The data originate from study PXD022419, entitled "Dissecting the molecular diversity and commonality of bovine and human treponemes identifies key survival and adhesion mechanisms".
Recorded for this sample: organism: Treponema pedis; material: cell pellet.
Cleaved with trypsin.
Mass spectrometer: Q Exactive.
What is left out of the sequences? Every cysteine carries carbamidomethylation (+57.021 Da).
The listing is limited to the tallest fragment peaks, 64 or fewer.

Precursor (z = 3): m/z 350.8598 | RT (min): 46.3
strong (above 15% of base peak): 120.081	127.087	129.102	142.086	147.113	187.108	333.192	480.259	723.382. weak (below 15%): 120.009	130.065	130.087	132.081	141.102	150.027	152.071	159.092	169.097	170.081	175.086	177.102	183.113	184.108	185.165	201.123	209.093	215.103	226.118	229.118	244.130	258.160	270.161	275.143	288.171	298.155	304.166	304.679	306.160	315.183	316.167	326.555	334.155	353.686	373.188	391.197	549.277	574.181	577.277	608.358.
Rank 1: DVIDKFWK
Estimated confidence: 0.99
PTMs: none
Molecular formula: C51H75N11O13
Precursor mass error: +2.8 ppm
Share of listed intensity explained: 72%
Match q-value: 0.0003
Residues whose order the peaks leave open: D1-V2
Labelled peaks: 187.108 is a2; 129.102 is y1-H2O; 333.192 is y2; 723.382 is y5; 120.081 is imm F; 480.259 is y3; 147.113 is y1; 130.087 is y1-NH3; 244.130 is internal-DK; 391.197 is internal-DKF; 159.092 is imm W; 306.160 is internal-FW-CO; 608.358 is y4; 334.155 is internal-FW; 577.277 is internal-DKFW; 316.167 is y2-NH3; 229.118 is internal-ID; 215.103 is b2; 304.679 is y4++; 201.123 is internal-ID-CO; 315.183 is y2-H2O; 353.686 is y5-NH3++